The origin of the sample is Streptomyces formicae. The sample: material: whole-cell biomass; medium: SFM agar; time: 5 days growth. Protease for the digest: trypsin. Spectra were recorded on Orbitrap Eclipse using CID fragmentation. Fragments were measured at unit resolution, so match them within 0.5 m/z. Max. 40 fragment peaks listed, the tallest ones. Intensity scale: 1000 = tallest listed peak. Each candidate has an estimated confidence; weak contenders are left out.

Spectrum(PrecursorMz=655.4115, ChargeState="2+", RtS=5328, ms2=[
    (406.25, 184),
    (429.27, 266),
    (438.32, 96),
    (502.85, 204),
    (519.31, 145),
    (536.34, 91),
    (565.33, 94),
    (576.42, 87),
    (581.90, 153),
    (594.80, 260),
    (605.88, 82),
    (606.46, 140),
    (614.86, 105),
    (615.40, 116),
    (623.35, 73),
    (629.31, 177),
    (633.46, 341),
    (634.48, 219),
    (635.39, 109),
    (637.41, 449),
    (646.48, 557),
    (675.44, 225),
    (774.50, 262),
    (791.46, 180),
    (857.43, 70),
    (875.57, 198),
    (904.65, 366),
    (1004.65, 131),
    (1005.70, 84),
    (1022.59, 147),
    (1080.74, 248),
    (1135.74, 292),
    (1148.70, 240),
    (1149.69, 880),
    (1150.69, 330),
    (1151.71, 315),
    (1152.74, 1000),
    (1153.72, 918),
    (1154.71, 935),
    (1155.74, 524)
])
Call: (tmtpro)-TLGVVTFLR (0.99)
Mods: a TMTpro tag on the N-terminus
Calculated mass: 1308.8090 Da
Precursor error: -0.4 ppm
Matched intensity: 28%
Cleavages seen: 8 of 8
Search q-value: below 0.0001
Neutral mass: 1308.808 Da
Stretches of unproven order: none
Marked peaks: 406.25 is b1 | 519.31 is b2 | 536.34 is y4 | 576.42 is b3 | 635.39 is y5 | 646.48 is precursor-H2O 2+ | 675.44 is b4 | 774.50 is b5 | 791.46 is y7 | 857.43 is b6-H2O | 875.57 is b6 | 904.65 is y8 | 1004.65 is b7-H2O | 1005.70 is b7-H2O iso1 | 1022.59 is b7 | 1135.74 is b8